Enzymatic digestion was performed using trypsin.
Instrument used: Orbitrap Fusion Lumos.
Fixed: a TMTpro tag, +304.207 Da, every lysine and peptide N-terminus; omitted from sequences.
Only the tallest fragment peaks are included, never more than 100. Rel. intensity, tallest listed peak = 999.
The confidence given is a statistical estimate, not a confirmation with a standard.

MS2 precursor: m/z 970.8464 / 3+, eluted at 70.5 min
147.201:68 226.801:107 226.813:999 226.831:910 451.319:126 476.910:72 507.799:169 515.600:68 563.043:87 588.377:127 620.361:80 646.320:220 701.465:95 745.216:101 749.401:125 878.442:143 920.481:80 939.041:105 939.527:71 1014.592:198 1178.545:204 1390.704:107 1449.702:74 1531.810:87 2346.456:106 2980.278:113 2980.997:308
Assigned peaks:
* 451.319 = y(1)
* 588.377 = y(2)
* 701.465 = y(3)
* 1014.592 = y(6)
* 507.799 = y(6)++
* 620.361 = b(3)
* 749.401 = b(4)
* 878.442 = b(5)
* 1178.545 = b(8)
* 1390.704 = b(10)
Peptide call: DVTEEEGNIVIYTEPTDLHK (probable)
Calculated mass: 2909.5155 Da; Error: +0.6 ppm; Matched intensity: 28%; Backbone bonds with an ion: 9 of 19; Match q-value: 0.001; Order taken from the database: D1-T3, E6-N8, I9-V10, I11-E14, P15-D17